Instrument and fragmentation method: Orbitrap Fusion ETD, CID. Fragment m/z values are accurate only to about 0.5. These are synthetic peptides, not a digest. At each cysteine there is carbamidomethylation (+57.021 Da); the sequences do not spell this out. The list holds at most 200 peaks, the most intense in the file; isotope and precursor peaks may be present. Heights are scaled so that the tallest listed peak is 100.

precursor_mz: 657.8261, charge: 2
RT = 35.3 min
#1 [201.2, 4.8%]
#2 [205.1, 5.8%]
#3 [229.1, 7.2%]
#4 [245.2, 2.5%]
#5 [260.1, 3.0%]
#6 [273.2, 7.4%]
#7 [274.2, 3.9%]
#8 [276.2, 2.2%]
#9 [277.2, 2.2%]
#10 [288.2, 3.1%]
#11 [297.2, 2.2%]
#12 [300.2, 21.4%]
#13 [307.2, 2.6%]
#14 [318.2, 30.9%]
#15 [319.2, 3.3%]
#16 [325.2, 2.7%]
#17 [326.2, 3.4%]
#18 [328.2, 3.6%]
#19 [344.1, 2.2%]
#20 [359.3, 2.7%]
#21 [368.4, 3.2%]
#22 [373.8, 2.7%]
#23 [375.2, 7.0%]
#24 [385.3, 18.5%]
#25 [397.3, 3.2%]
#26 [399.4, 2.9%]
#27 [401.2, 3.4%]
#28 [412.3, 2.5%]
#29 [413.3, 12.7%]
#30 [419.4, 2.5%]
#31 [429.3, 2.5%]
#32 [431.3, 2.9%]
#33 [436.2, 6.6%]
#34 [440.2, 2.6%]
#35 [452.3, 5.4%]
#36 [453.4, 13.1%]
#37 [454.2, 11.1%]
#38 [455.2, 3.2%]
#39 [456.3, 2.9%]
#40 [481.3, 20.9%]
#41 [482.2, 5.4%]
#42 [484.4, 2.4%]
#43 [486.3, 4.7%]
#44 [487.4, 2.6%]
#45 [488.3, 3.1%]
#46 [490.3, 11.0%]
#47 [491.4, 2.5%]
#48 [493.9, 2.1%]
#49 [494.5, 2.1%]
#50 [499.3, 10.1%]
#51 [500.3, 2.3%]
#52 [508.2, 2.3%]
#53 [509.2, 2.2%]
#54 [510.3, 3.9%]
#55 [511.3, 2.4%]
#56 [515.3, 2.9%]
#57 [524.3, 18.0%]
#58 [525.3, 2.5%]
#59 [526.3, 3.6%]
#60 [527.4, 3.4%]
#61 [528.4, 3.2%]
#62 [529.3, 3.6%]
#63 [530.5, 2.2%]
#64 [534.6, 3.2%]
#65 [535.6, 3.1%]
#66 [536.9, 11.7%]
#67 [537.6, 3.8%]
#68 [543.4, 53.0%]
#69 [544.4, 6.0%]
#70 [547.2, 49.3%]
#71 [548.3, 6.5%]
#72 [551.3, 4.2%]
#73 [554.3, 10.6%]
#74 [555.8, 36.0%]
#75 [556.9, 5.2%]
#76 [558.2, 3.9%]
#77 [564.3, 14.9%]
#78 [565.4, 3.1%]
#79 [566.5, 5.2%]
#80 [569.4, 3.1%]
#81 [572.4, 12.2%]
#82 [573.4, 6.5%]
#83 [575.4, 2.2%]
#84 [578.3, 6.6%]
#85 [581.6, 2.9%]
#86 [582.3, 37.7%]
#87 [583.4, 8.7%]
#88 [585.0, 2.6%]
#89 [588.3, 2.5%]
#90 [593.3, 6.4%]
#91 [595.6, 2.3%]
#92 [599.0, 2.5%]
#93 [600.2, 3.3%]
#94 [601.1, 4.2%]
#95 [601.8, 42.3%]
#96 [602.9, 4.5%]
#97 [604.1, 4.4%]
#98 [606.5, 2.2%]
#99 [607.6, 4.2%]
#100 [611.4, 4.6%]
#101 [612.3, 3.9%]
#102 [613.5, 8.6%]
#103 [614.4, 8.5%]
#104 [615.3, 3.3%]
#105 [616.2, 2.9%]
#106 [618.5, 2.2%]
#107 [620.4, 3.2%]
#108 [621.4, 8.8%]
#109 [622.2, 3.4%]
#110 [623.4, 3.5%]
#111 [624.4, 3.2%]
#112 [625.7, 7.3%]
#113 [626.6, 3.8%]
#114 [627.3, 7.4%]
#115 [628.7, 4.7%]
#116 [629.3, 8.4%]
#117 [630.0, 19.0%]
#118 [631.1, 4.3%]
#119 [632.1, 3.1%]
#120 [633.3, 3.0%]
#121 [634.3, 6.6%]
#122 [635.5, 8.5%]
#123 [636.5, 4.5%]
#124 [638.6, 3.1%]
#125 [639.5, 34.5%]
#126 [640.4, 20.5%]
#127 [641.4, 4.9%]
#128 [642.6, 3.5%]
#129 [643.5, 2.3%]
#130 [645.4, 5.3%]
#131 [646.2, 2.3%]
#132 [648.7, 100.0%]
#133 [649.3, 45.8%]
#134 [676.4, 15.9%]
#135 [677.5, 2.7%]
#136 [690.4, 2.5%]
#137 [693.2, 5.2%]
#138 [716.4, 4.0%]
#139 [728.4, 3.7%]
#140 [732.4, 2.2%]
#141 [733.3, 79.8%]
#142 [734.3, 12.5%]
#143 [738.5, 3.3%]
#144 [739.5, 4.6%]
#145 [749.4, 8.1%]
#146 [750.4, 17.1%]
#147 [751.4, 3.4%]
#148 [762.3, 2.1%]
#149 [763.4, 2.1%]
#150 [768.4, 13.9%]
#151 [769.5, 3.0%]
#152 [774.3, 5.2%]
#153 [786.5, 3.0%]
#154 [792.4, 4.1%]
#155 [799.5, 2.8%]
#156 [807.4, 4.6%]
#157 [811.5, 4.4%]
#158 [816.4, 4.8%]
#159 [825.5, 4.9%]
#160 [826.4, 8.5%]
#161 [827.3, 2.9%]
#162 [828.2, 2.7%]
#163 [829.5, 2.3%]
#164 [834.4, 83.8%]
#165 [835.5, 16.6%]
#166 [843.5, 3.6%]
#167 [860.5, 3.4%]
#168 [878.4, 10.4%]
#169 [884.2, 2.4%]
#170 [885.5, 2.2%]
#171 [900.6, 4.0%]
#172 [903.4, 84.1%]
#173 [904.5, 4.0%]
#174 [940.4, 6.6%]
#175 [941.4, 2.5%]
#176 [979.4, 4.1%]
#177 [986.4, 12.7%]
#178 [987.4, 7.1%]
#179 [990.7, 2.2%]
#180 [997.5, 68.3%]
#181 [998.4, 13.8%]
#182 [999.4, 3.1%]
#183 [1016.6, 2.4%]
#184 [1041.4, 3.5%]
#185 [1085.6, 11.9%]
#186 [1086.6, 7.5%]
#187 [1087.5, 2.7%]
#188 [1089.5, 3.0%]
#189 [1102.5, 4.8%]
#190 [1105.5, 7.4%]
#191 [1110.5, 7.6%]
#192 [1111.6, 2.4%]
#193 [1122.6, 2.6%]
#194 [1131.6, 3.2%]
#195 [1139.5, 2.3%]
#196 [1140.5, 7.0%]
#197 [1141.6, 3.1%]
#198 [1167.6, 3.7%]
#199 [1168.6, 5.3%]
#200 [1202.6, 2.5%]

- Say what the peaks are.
  y3 at 375.2, y4 at 490.3, y5 at 547.2, y6 at 676.4, y7 at 733.3, y8 at 834.4, y9 at 997.5, y9++ at 499.3, y10 at 1110.5, y10++ at 555.8, y11++ at 629.3, b2 at 205.1, b3 at 318.2, b4 at 481.3, b5 at 582.3, b6 at 639.5, b7 at 768.4, b8 at 825.5, b9 at 940.4, y8-H2O at 816.4, y9-H2O at 979.4, b3-H2O at 300.2, b5-H2O at 564.3, b6-H2O at 621.4, b7-H2O at 750.4, b8-H2O at 807.4, a5 at 554.3, precursor-H2O++ at 648.7, b4 13C at 482.2, y4 13C at 491.4, y5 13C at 548.3, b5-H2O 13C at 565.4, b5 13C at 583.4, b6-H2O 13C at 622.2, y6 13C at 677.5, y7 13C at 734.3, b7-H2O 13C at 751.4, b7 13C at 769.5, y8 13C at 835.5, b9 13C at 941.4, y9 13C at 998.4, y10 13C at 1111.6

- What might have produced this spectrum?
  GFLYTGEGDTVR, probability 0.99

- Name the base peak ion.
  That's precursor-H2O++ at m/z 648.7, in other words the whole peptide after loss of water.

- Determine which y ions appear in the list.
  y3, y4, y5, y6, y7, y8, y9, y10 and y11.